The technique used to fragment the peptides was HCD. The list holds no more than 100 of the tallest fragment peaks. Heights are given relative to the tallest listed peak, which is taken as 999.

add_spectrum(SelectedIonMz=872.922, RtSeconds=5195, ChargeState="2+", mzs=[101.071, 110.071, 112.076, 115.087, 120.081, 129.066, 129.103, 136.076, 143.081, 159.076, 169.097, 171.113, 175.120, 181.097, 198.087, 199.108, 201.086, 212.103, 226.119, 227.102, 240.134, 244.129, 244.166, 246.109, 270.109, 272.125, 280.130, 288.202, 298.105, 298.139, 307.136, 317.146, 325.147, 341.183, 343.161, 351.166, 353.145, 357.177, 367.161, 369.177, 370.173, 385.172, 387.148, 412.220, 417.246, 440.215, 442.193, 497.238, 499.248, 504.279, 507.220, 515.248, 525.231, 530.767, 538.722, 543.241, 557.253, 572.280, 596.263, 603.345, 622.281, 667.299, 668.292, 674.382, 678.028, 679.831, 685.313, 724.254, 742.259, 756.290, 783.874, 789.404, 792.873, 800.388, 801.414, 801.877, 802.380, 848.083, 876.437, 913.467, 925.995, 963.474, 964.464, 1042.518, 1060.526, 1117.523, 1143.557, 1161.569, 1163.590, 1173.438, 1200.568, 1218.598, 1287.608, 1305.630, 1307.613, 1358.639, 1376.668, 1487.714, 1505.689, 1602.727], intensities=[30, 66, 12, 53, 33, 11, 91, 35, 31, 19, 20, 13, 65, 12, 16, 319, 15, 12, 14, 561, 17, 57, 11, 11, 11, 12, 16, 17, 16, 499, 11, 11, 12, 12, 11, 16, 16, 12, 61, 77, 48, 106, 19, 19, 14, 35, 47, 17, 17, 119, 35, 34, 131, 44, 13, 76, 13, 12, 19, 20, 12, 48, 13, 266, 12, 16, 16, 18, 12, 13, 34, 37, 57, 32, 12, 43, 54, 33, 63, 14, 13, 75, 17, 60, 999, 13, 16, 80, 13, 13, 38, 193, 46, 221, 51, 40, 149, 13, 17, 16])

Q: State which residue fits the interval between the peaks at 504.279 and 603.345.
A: The gap amounts to 99.066; the matching residue is valine (V) at residue mass 99.068.

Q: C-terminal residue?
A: Glutamate [E].

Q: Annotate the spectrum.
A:
417.246 y(3)+
504.279 y(4)+
603.345 y(5)+
674.382 y(6)+
789.404 y(7)+
876.437 y(8)+
963.474 y(9)+
1060.526 y(10)+
530.767 y(10)++
1161.569 y(11)+
1218.598 y(12)+
1305.630 y(13)+
1376.668 y(14)+
1505.689 y(15)+
801.877 y(16)++
143.081 b(2)+
240.134 b(3)+
369.177 b(4)+
440.215 b(5)+
685.313 b(8)+
1042.518 y(10)-H2O+
1143.557 y(11)-H2O+
572.280 y(11)-H2O++
1200.568 y(12)-H2O+
1287.608 y(13)-H2O+
1358.639 y(14)-H2O+
679.831 y(14)-H2O++
1487.714 y(15)-H2O+
792.873 y(16)-H2O++
351.166 b(4)-H2O+
667.299 b(8)-H2O+
115.087 a(2)+
341.183 a(4)+
412.220 a(5)+
159.076 internal AS
169.097 internal AP
171.113 internal AV
181.097 internal TP-H2O
199.108 internal TP
201.086 internal EA
227.102 internal PE
246.109 internal SGT
272.125 internal PSS
280.130 internal APE-H2O
298.139 internal APE
317.146 internal ASGT
343.161 internal SGTP
385.172 internal PEAS
387.148 internal PSSD
442.193 internal PEASG
543.241 internal PEASGT
557.253 internal PSSDAV
802.380 y(16)++ iso1

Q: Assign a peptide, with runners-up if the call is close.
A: AAPEASGTPSSDAVSRLE - near certain

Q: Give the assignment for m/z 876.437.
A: That's y(8)+ at m/z 876.437, in other words the last 8 residues (SDAVSRLE), charge 1+.

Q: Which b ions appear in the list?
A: b2, b3, b4, b5 and b8.

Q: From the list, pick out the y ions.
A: y3, y4, y5, y6, y7, y8, y9, y10, y11, y12, y13, y14, y15 and y16.

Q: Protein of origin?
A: Coronin-1A (CORO1A, P31146), residues 417 to 434.